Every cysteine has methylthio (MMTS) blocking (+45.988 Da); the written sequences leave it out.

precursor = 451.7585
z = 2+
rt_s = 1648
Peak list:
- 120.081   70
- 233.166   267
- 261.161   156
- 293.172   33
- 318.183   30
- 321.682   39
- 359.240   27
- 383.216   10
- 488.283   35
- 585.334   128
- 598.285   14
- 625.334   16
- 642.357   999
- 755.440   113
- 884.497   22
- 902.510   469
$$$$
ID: FLGPEALR (confident, 99%)
PTMs: none
Calculated monoisotopic mass: 901.5022 Da
Precursor error: +0.3 ppm
Bond coverage: 5 of 7
Neutral mass: 901.502 Da
Stretches of unproven order: A6-R8
Matched peaks: y3 359.240, y4 488.283, y5 585.334, y5(2+) 293.172, y6 642.357, y6(2+) 321.682, y7 755.440, b2 261.161, b3 318.183, y6-NH3 625.334, a2 233.166, prec 902.510, imm F 120.081

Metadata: This one is from Trypanosoma brucei. Sample conditions: genotype: PIH1D1 RNAi knockdown. Proteolytic enzyme: trypsin. The mass spectrometer was TripleTOF 5600.